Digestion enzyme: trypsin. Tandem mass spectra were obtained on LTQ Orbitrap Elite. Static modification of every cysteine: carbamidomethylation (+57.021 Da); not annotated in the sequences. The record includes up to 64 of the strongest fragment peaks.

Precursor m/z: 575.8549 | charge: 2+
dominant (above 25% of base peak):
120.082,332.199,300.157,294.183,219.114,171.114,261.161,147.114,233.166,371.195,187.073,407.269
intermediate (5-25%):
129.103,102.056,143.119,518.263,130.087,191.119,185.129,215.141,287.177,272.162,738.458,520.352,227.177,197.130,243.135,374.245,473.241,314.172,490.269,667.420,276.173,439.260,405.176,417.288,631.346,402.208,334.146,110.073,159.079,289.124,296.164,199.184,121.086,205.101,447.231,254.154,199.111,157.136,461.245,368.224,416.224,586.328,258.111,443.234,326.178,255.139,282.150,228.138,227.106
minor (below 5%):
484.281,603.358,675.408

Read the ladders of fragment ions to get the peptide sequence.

The precursor m/z of 575.8549 at charge 2+ translates to a neutral mass of 1149.695 Da.

y ions in order from the C-terminus, measured from water plus a proton (19.018):
y1 147.114: +128.096 = K
y2 294.183: +147.069 = F
y3 407.269: +113.086 = L/I
y4 520.352: +113.083 = L/I
y5 667.420: +147.068 = F
y6 738.458: +71.038 = A
Interval from the last y ion to the full peptide (MH+): 412.24 = a gap, left open

From the N-terminus, the b series, with one proton (1.007) as its origin:
b2 171.114: +170.107 = possibly A + V, or G + L/I (order not shown)
b3 300.157: +129.043 = E
b5 484.281: +184.124 = possibly A + L/I (order not shown)
b6 631.346: +147.065 = F

The complement of y 738.458 lies 113.09 from b 300.157: L/I

Result: [170.107]ELAFLLFK, incomplete where a mass is shown. Mass does not tell L from I, so L stands for either.

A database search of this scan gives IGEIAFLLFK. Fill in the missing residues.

Gap 170.107 -> IG (170.106)
Its calculated mass is 1149.680 Da, and the precursor gives 1149.695.

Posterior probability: 99%
Identified fragments: y(1) 147.114 | y(2) 294.183 | y(3) 407.269 | y(4) 520.352 | y(5) 667.420 | y(6) 738.458 | b(2) 171.114 | b(3) 300.157 | b(5) 484.281 | b(6) 631.346 | y(1)-H2O 129.103 | y(1)-NH3 130.087 | y(2)-H2O 276.173 | a(2) 143.119 | a(3) 272.162 | int(IA-CO) 157.136 | int(GE-CO) 159.079 | int(IA) 185.129 | int(GE) 187.073 | int(AF-CO) 191.119 | int(EI-CO) 215.141 | int(AF) 219.114 | int(LL) 227.177 | int(FL-CO) 233.166 | int(EI) 243.135 | int(FL) 261.161 | int(EIA-H2O) 296.164 | int(EIA) 314.172 | int(IAF) 332.199 | int(GEIA) 371.195 | int(FLL) 374.245 | int(EIAF) 461.245 | imm E 102.056 | imm F 120.082 | imm F isotope 121.086